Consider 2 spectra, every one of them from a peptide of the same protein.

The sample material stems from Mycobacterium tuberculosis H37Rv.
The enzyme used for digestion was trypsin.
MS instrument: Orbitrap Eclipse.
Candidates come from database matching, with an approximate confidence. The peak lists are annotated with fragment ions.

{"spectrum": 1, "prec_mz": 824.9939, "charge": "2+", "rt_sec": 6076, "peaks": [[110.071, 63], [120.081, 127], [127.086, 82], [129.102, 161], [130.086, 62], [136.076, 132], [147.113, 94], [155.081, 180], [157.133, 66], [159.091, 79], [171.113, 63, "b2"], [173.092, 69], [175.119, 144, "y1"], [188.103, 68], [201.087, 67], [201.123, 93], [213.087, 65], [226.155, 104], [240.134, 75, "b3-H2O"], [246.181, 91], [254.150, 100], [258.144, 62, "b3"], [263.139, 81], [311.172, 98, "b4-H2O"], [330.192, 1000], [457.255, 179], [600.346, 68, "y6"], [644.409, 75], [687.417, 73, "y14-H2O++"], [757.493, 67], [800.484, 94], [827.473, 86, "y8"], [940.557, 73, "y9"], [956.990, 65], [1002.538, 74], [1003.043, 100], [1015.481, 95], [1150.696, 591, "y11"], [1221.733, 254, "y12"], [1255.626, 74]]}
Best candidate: LGSAVAPLLQVGGTPLR (very high, 99%)

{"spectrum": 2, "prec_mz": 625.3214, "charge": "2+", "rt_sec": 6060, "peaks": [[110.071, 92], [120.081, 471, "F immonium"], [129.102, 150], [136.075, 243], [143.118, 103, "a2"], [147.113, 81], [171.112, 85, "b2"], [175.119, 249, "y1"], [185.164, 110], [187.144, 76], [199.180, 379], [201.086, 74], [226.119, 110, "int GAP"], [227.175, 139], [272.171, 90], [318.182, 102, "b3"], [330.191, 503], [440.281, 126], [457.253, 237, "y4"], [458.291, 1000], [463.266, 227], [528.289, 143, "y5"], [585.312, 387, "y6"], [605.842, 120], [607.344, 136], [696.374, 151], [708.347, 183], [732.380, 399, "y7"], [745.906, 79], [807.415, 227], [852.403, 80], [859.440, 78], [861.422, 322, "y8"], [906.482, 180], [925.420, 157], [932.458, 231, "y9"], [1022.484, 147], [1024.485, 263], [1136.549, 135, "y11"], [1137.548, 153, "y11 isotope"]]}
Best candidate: IGFAEFGAPQGR (very high, 99%)

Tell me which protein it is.
Conserved protein (Rv1191, O05293).

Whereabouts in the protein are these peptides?
IGFAEFGAPQGR (22-33), LGSAVAPLLQVGGTPLR (149-165).

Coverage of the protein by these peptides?
29/304 residues (10%).